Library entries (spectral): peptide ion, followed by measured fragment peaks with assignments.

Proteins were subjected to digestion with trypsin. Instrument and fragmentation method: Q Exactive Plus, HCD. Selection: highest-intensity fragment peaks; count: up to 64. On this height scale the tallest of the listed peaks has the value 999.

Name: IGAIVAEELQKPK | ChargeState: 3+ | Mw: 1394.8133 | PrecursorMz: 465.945
101.071	257 immonium Q
102.055	221 immonium E
110.071	387
115.086	164
120.081	509
129.066	134
129.102	964 y1-H2O
130.086	402 y1-NH3
136.075	605
143.081	122
143.117	653 a2
147.112	600 y1
155.081	114
157.133	999
159.076	79
171.112	542 b2
173.128	282
175.118	192
183.148	78
185.128	417
185.164	185
187.144	230
197.128	153
199.107	114
199.180	108
201.087	87
201.123	273
213.158	92
215.138	180
217.081	76
223.106	83
226.118	140
229.117	101
233.164	80
240.132	113
242.149	450 b3
244.164	279 y2
258.143	91
260.196	92
262.138	78
316.149	98
319.160	180
345.212	251
372.261	87 y3
373.209	150
415.720	228
432.245	160
457.250	128
492.238	94
521.300	97 y9++
531.313	204
605.322	88
633.278	115
646.339	160
672.362	84
676.365	228
729.416	75
733.379	324
742.446	115 y6
747.386	718
757.368	92
871.486	110 y7
942.522	266 y8
1041.594	95 y9
P(correct): 0.99

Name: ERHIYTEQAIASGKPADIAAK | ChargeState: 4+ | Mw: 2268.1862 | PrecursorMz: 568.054
157.096	144
157.133	276 int. AI-CO
159.112	176
173.128	199
175.118	175
185.128	224 int. AI
185.164	143
186.123	453 int. GK
187.107	172
187.143	165
197.128	253
199.180	298
200.138	158 y2-H2O
201.123	274 y2-NH3
215.138	517
218.149	340 y2
226.118	163
227.174	158
228.133	171
233.164	164
244.129	228
260.196	208
283.141	186
284.123	181 int. PAD
286.150	157 b2
289.187	156 y3
343.196	286 y7++
391.699	204 b6-H2O++
402.271	246 y4
423.209	565 b3
465.227	260 b7++
468.243	168 int. PADIA
508.298	162 a4
514.791	147 y11++
529.253	439 b8++
536.293	630 b4
550.273	212
556.271	226
559.298	178
564.774	426 b9++
619.284	327
645.358	322
685.386	999 y7
689.839	231
699.358	284 b5
709.391	238
721.840	282
722.337	291
731.372	175
763.367	225
766.351	212
780.423	170
837.396	147
891.475	144
908.442	199
909.425	323
910.444	248
920.468	149
923.437	182
929.454	214 b7
941.421	164
957.546	205 y10
1028.573	243 y11
1128.544	175 b9
P(correct): 0.99

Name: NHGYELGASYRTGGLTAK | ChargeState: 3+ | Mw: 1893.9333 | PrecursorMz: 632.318
136.076	419 immonium Y
147.113	694 y1
167.081	93
171.112	79 int. LG
173.128	135
175.119	122
179.092	95
193.097	245 int. GY-CO
196.060	84
197.128	78 int. LT-H2O
200.139	124 y2-H2O
201.123	161 y2-NH3
207.087	128
215.138	168 int. LT
218.149	398 y2
221.092	250 int. GY
224.114	164 a2
235.082	937 b2-NH3
248.160	130
252.109	999 b2
258.144	92
259.072	115
292.103	149 b3-NH3
300.155	96 int. ELG
309.130	185 b3
319.197	127 y3
350.134	164 int. GYE
387.131	198
448.277	103
547.346	78
591.321	149 y12++
594.304	301 y17+++
599.840	85
601.224	113
609.819	107
614.964	136
615.296	255
620.638	149
620.969	447
623.830	100
626.645	220 parent-NH3+++
647.364	78 y7
647.859	237 y13++
712.383	141 y14++
732.349	95
761.443	286
773.379	78
793.912	211 y15++
813.393	107
813.905	116 y16-NH3++
822.419	604 y16++
827.411	97
835.411	80
860.503	123
863.439	97
864.456	124
951.497	83
966.527	79 y9
988.567	103
1035.530	101
1053.560	156 y10
1054.544	93
1181.623	260 y12
1294.698	123 y13
P(correct): 0.99

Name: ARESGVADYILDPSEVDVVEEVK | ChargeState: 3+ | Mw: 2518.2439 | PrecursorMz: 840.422
173.127	130
175.118	114
185.091	144 int. PS
185.128	114
185.164	178
187.070	110 int. AD
197.128	132
199.179	138 int. IL-CO
201.122	264 int. LD-CO
213.158	114
215.138	158
226.153	135
227.174	118 int. IL
229.117	161 int. LD
244.164	549
246.180	113 y2
251.101	170
461.222	114
504.265	126 y4
600.305	229 b6
603.334	150 y5
615.311	306 y11++
671.343	274 b7
702.401	137 y6
726.366	119
786.369	734 b8
805.427	133
817.426	309 y7
819.421	237
823.949	120
824.193	322
824.441	364
831.442	126
916.491	294 y8
921.459	175
941.491	213
949.431	999 b9
954.477	116
959.471	126
961.476	116
963.160	181
974.513	123
975.506	131
984.444	138
990.509	140
992.504	181
996.511	134
1008.518	142
1011.513	114
1017.205	119
1017.531	367
1029.527	137 y19-H2O++
1034.520	211 a10
1038.529	160 y19++
1045.538	192 y9
1062.516	474 b10
1132.572	245 y10
1150.584	110
1175.593	199 b11
1176.612	136
1229.620	723 y11
1290.623	514 b12
1344.648	246 y12
1457.733	127 y13
P(correct): 0.99

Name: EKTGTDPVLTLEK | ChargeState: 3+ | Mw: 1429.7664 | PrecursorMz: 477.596
101.071	100
102.055	149 a1
104.053	138
110.071	328
112.087	63
115.086	114
116.070	139
120.081	540
127.086	53
129.102	999 y1-H2O
130.086	292 y1-NH3
136.075	962
143.081	55
143.117	131
147.112	445 y1
157.133	131
159.076	101
169.133	221
171.112	73
173.128	110
175.118	190
185.128	68
185.164	203
187.143	193
191.117	104
197.128	153
199.180	73
201.123	227
207.112	68
213.159	56
215.138	179
218.150	64
221.128	55
235.143	108
240.133	172 b2-H2O
258.144	241 b2
260.195	92
276.154	232 y2
299.138	129
310.210	124 int. PVL
389.237	130 y3
481.242	73
490.287	210 y4
499.245	72 b5-H2O
523.288	99
540.321	59
571.291	57
578.244	82
579.280	75
585.356	58 y5-H2O
592.248	63
596.259	93
599.322	53
603.370	438 y5
611.365	78
614.271	159 b6-H2O
630.387	100
632.285	168 b6
644.337	83
690.414	53
702.428	97
742.348	245
793.447	68
799.467	137
P(correct): 0.99